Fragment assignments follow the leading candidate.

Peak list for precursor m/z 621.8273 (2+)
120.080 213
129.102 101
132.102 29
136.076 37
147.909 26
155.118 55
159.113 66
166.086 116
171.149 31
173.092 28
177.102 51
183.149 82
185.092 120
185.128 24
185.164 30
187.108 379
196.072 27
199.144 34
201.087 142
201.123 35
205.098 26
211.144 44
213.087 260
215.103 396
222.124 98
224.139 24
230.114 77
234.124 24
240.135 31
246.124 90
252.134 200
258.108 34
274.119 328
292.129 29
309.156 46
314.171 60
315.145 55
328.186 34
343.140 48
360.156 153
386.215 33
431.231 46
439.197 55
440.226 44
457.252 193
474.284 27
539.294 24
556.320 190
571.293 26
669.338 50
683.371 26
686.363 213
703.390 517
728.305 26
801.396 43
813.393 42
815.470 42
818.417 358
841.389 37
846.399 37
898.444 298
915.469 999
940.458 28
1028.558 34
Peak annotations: [(230.114, "y2"), (386.215, "y3"), (457.252, "y4"), (556.320, "y5"), (703.390, "y6"), (818.417, "y7"), (915.469, "y8"), (1028.558, "y9"), (215.103, "b2"), (328.186, "b3"), (213.087, "y2-NH3"), (440.226, "y4-NH3"), (539.294, "y5-NH3"), (686.363, "y6-NH3"), (801.396, "y7-NH3"), (898.444, "y8-NH3"), (187.108, "a2"), (183.149, "int(IP-CO)"), (211.144, "int(IP)"), (360.156, "int(PDF)"), (474.284, "int(FVAR)"), (120.080, "immonium F")]
Candidate: DVIPDFVARPN
Probability correct: 0.99
Alternative assignments: -
Mods: none; Molecular formula: C56H87N15O17; Mass error: -0.3 ppm; Share of listed intensity explained: 65%; Bonds covered: 8 of 10; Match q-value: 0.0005; Neutral mass: 1241.640 Da; Specificity: one end was not made by the enzyme; Order not shown by the fragments: D1-V2, P10-N11

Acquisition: Derived from Caenorhabditis elegans. Recorded for this sample: strain: syp-4::ha(ie29); gfp::cosa-1(meIs8); genotype: HA-tagged SYP-4, GFP-tagged COSA-1; material: meiotic nuclei from germline; time: young adult (48 hours after L1); medium: peptone-enriched nematode growth medium with E. coli OP50; treatment: bait: anti-HA antibody (SYP-4::HA); extract: anti-HA immunoprecipitation, in-gel digestion. Proteolysis was carried out with chymotrypsin.